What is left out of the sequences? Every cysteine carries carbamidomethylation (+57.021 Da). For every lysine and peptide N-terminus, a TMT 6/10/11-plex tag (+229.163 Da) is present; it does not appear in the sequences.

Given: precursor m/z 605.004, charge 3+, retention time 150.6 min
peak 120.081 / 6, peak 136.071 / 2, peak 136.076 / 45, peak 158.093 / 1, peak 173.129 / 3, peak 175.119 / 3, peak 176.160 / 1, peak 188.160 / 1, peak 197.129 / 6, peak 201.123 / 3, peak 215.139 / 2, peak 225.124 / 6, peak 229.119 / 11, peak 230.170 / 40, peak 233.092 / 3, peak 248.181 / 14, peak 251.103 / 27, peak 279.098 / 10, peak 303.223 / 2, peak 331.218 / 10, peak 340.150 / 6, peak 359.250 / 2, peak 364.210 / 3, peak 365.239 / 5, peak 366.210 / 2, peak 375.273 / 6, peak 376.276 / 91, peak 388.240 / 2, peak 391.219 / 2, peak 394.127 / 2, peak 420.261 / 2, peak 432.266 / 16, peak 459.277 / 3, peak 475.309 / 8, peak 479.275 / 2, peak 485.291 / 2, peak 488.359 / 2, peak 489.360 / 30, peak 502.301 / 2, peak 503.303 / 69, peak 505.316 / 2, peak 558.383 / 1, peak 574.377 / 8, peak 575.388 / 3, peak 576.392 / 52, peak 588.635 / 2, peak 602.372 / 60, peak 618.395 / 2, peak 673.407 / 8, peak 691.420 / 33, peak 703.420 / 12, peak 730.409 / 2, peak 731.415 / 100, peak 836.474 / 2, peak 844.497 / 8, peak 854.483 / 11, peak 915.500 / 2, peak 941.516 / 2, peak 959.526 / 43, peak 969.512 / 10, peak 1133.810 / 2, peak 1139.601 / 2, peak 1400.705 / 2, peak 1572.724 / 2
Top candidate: TTAVEIDYDSLK
Match probability: 0.99
Alternative assignments: none
Mods: only the fixed ones; Elemental formula: C75[13C]8H135N15[15N]2O27; Bond coverage: 11 of 11; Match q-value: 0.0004; Neutral mass: 1811.990 Da
Explained peaks: y1 +K 376.276, y2 +L 489.360, y3 +S 576.392, y4 +D 691.420, y5 +Y 854.483, y6 +D 969.512, b1 +T 331.218, b2 +T 432.266, b3 +A 503.303, b4 +V 602.372, b5 +E 731.415, b6 +I 844.497, b7 +D 959.526, y1-NH3 359.250, y3-H2O 558.383, y4-H2O 673.407, y5-H2O 836.474, b3-H2O 485.291, b7-H2O 941.516, a1 303.223, a3 475.309, a4 574.377, a5 703.420, int. SL-CO 173.129, int. SL 201.123, int. VE 229.119, int. DY-CO 251.103, int. DY 279.098, int. DYD 394.127, imm Y 136.076, whole tag 230.170

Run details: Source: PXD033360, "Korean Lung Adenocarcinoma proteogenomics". Biological source: Homo sapiens. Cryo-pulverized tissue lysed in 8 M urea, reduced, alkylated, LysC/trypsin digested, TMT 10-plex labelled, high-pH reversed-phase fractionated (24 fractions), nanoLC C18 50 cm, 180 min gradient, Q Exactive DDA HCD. Experimental condition: material: lung tissue; clinical group: never-smoker lung adenocarcinoma without EGFR or ALK alteration; extract: tryptic peptides, high-pH reversed-phase fraction, global proteome; fraction: 9. The peptides come from proteins digested with trypsin. Spectra were recorded on Q Exactive using HCD fragmentation.